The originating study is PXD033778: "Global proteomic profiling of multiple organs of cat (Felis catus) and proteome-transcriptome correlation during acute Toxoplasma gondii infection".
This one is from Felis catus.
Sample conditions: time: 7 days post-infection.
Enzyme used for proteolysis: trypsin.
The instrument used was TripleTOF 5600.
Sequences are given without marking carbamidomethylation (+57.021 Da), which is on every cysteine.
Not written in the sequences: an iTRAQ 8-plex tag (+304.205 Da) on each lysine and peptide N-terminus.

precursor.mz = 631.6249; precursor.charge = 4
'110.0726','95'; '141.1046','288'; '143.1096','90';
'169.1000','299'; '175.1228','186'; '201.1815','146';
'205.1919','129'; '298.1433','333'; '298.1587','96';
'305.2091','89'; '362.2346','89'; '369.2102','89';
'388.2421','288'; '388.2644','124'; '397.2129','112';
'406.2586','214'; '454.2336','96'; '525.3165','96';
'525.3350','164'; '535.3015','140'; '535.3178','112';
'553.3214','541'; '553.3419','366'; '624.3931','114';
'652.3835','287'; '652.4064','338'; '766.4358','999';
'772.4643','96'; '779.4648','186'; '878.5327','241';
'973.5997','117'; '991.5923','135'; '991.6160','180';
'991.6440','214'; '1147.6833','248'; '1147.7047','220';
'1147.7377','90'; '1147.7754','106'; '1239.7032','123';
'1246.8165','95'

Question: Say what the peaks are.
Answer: 779.4648 (y4), 878.5327 (y5 +V), 991.6160 (y6 +L), 1147.7047 (y8 +GV), 406.2586 (b1 +T), 553.3214 (b2 +F), 766.4358 (b4 +VN), 973.5997 (y6-18), 535.3178 (b2-18), 525.3350 (a2), 305.2091 (cleaved tag)

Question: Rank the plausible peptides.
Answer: TFVNITPAEVGVLVGKDR
Confidence in the match: secure, 99%
Alternative assignments: none found

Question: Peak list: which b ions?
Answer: b1, b2 and b4.

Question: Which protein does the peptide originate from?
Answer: Profilin (PFN1, A0ABI7ZTY4), residues 80 to 97.